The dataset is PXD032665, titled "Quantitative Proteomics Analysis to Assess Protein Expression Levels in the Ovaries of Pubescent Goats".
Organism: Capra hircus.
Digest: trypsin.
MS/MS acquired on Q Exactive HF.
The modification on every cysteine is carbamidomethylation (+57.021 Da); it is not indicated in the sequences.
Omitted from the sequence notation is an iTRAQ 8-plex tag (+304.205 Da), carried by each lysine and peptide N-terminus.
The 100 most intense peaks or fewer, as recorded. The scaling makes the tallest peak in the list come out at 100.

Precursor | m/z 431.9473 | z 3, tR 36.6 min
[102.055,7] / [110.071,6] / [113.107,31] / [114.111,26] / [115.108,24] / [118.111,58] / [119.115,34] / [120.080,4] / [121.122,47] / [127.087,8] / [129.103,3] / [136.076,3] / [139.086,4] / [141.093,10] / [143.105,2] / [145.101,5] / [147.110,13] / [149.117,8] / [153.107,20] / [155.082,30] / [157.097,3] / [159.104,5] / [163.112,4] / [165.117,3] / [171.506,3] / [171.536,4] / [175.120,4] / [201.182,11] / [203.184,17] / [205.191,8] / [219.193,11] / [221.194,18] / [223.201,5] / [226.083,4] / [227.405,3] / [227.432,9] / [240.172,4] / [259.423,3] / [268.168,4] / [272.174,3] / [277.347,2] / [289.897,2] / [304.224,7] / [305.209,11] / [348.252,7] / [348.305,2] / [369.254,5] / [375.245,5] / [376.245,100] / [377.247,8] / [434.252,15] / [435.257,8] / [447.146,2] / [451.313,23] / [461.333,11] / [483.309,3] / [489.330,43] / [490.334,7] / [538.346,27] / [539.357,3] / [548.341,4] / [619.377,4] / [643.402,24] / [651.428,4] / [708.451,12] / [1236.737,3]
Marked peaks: y1 (451.313), y2 (538.346), y3 (651.428), y4 (708.451), b1 (376.245), b2 (489.330), b4 (643.402), a1 (348.252), a2 (461.333), int(PG-CO) (127.087), int(PG) (155.082), whole tag (305.209), tag reporter (113.107), tag reporter (114.111), tag reporter (115.108), tag reporter (118.111), tag reporter (119.115), tag reporter (121.122), b1 iso1 (377.247), b2 iso1 (490.334)
Rank 1: ALPGLSK (confidence 99%)
Modifications: only the fixed ones; Elemental formula: C45[13C]14H104N14[15N]2O15; Calculated mass: 1292.8277 Da; Precursor error: -5.9 ppm; Bond coverage: 6 of 6; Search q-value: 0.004